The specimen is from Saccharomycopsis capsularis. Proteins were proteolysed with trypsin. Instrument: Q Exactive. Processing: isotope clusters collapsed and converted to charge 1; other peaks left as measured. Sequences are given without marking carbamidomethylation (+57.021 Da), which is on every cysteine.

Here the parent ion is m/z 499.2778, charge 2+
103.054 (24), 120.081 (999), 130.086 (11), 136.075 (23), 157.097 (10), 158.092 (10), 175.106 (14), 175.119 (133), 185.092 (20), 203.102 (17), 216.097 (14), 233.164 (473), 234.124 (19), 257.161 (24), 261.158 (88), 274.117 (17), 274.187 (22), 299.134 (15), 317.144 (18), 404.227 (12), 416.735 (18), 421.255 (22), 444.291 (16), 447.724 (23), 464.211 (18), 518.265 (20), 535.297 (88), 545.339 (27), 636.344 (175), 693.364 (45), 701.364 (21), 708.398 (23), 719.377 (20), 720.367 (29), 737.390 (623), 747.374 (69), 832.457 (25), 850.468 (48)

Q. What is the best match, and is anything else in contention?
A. FLTTNFVR (99%)

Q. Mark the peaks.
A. 175.119 (y1), 274.187 (y2), 421.255 (y3), 535.297 (y4), 636.344 (y5), 737.390 (y6), 850.468 (y7), 261.158 (b2), 158.092 (y1-NH3), 257.161 (y2-NH3), 404.227 (y3-NH3), 518.265 (y4-NH3), 719.377 (y6-H2O), 720.367 (y6-NH3), 832.457 (y7-H2O), 416.735 (y7-H2O^2+), 233.164 (a2), 175.106 (internal TT-CO), 185.092 (internal TT-H2O), 203.102 (internal TT), 216.097 (internal TN), 299.134 (internal TTN-H2O), 317.144 (internal TTN), 464.211 (internal TTNF), 120.081 (imm(F))

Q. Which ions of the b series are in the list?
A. b2.

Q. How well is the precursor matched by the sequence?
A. Calculation gives m/z 499.2769, hence an error of +1.8 ppm.